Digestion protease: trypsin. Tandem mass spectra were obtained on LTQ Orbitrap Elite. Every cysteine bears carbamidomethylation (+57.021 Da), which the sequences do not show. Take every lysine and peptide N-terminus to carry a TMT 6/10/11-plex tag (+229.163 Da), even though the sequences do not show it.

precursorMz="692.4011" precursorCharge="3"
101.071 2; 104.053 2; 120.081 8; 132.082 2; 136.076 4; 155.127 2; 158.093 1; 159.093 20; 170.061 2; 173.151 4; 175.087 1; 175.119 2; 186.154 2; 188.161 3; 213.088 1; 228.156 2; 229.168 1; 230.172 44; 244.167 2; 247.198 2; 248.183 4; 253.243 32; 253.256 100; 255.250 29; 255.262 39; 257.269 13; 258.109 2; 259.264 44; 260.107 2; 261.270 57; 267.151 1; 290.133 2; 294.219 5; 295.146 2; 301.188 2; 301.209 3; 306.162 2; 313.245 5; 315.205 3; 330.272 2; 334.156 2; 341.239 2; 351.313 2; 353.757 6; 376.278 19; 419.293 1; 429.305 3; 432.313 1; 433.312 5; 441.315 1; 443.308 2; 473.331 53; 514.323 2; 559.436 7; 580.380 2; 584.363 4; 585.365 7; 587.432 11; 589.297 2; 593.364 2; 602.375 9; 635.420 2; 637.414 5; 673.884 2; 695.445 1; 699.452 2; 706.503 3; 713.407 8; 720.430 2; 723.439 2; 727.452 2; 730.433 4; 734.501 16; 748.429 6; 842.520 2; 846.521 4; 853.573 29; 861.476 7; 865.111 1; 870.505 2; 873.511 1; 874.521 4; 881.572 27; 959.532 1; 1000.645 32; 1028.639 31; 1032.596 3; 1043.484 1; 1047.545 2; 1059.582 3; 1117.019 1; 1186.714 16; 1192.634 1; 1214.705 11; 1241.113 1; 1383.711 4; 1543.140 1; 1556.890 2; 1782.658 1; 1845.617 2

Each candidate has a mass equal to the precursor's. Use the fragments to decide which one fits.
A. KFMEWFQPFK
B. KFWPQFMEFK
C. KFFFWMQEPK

Answer: C
Tally of matched b and y ions: 4 for A, 4 for B and 10 for C.

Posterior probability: 0.99
Fragment assignments:
376.278  y(1) +K
473.331  y(2) +P
602.375  y(3) +E
730.433  y(4) +Q
861.476  y(5) +M
587.432  b(1) +K
294.219  b(1)^2
734.501  b(2) +F
881.572  b(3) +F
1028.639  b(4) +F
584.363  y(3)-18
713.407  y(4)-17
589.297  y(7)-17^2
559.436  a(1)
706.503  a(2)
853.573  a(3)
1000.645  a(4)
101.071  Imm-Q
104.053  Imm-M
120.081  Imm-F
159.093  Imm-W
230.172  whole tag